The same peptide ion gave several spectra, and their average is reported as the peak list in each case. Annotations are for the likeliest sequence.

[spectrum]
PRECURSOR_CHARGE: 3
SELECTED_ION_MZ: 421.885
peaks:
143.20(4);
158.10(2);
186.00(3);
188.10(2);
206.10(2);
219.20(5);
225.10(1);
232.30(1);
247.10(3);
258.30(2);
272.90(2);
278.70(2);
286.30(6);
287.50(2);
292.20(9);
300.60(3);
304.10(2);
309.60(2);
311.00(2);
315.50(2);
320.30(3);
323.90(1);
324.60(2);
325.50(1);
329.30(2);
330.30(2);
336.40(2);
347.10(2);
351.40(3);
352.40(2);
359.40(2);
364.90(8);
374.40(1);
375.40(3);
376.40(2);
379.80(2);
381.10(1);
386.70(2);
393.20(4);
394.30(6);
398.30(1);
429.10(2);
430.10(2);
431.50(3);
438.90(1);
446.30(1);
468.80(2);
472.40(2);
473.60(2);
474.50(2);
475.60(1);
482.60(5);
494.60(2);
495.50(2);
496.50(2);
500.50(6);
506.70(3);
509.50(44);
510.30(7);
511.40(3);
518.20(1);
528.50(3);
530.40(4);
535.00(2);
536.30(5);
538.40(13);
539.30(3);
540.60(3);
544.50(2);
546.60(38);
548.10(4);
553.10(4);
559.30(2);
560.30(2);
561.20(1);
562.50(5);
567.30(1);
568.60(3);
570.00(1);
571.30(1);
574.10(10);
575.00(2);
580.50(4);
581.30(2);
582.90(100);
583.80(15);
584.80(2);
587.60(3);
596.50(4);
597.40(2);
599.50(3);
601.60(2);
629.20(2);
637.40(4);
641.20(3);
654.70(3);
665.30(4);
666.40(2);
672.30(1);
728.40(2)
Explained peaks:
536.30 y4
665.30 y5 +E
509.50 y8^2 +RPV
582.90 y9^2 +F
247.10 b2 +VF
599.50 b5 +RPV
728.40 b6 +E
574.10 y9-H2O^2
219.20 a2
666.40 y5 iso1
Peptide: VFRPVEEMEK
Match confidence: 99%
PTMs: none
Explained intensity: 38%
Bond coverage: 4 of 9
Protein: Transcription factor TFIIIB component B'' (bdp1, O94481)
Species: Schizosaccharomyces pombe
Order not fixed by the main ion series: R3-V5, E7-K10

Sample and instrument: Taxon: Schizosaccharomyces pombe. Precursors were fragmented using CID. Low-resolution MS/MS; allow 0.5 m/z on fragment masses.